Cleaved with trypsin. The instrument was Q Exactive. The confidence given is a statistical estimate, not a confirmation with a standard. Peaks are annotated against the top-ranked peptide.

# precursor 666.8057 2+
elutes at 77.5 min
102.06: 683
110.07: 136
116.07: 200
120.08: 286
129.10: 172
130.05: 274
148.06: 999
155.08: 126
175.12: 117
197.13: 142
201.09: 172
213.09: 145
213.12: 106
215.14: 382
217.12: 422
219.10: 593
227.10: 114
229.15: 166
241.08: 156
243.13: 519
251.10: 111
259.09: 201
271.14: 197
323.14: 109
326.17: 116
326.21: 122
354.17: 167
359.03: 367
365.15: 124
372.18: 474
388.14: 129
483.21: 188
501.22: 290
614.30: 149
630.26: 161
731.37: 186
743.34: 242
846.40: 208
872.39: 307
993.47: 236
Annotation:
y1 148.06
y2 219.10
b2 243.13
b3 372.18
b5 614.30
b6 743.34
b7 872.39
y1-H2O 130.05
y2-H2O 201.09
b3-H2O 354.17
a2 215.14
int. EE-H2O 241.08
int. EE 259.09
int. EEE 388.14
int. EELE 501.22
imm E 102.06
Proposed peptide: IEELEEELEAE
How sure: high, 98%
Other possibilities: n/a
Calculated mass: 1331.5980 Da; Mass error: -0.9 ppm; Cleavages seen: 7 of 10; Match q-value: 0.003; Protein match: Myosin heavy chain (RDWZM_004835, A0A9Q0RKC4); Location: 1160-1170; Cleavage: one end was not made by the enzyme